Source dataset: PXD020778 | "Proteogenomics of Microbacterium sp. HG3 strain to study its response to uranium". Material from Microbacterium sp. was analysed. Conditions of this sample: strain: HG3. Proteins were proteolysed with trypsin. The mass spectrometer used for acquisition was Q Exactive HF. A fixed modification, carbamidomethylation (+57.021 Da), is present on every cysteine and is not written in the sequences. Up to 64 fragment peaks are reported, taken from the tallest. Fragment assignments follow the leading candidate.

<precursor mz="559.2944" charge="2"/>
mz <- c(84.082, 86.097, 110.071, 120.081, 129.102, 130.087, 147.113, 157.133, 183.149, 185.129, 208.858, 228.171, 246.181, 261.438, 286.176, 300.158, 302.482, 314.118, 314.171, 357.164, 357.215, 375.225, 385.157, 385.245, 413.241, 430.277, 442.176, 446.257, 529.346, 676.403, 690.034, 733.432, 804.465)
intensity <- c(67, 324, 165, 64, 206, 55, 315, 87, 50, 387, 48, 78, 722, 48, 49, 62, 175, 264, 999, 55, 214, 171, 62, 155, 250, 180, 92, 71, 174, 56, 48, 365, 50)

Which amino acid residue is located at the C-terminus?
Residue: arginine (R).

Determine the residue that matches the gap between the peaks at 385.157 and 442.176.
gap=57.019; residue=glycine (G); residue mass=57.021

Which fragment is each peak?
733.432 = y7+, 86.097 = Imm-L/I, 314.118 = b3+, 430.277 = y4+, 529.346 = y5+, 442.176 = b5+, 120.081 = Imm-F, 385.157 = b4+, 676.403 = y6+, 804.465 = y8+

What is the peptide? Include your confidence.
[-17.0265]-QMAAGFVAALR (0.99)

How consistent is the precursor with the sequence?
m/z (calc) = 559.2948; error = -0.7 ppm.

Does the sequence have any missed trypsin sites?
No.

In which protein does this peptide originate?
Hydantoinase/oxoprolinase family protein (F6W70_11220, A0AAD3X1Y2, Microbacterium maritypicum), residues 210 to 220 (shared; other genes: 1).

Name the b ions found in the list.
b3, b4 and b5.